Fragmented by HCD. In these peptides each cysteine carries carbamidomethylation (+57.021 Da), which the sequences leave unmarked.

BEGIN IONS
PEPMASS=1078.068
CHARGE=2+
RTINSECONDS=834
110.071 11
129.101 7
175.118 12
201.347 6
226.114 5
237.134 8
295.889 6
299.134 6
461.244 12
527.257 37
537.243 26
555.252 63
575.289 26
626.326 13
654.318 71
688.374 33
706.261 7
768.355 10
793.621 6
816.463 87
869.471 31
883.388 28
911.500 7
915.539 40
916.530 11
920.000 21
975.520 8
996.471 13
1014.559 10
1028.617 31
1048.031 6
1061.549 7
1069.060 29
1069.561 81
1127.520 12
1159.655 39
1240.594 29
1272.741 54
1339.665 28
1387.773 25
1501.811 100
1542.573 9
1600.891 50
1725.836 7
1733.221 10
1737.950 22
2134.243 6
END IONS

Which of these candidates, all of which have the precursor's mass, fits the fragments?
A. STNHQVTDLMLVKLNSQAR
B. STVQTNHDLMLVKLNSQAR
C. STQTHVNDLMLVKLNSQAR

C: STQTHVNDLMLVKLNSQAR. b and y ions matched to peaks: 16 for A, 16 for B and 23 for C.

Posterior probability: 0.99
Assigned peaks: 110.071 [H immonium] | 175.118 [y1] | 237.134 [internal HV] | 299.134 [b3-H2O] | 461.244 [y4] | 527.257 [a5] | 537.243 [b5-H2O] | 555.252 [b5] | 575.289 [y5] | 626.326 [a6] | 654.318 [b6] | 688.374 [y6] | 768.355 [b7] | 816.463 [y7] | 869.471 [y15^2] | 883.388 [b8] | 915.539 [y8] | 920.000 [y16^2] | 975.520 [y17-NH3^2] | 996.471 [b9] | 1028.617 [y9] | 1069.060 [precursor-H2O^2] | 1069.561 [precursor-NH3^2] | 1127.520 [b10] | 1159.655 [y10] | 1240.594 [b11] | 1272.741 [y11] | 1339.665 [b12] | 1387.773 [y12] | 1501.811 [y13] | 1600.891 [y14] | 1737.950 [y15]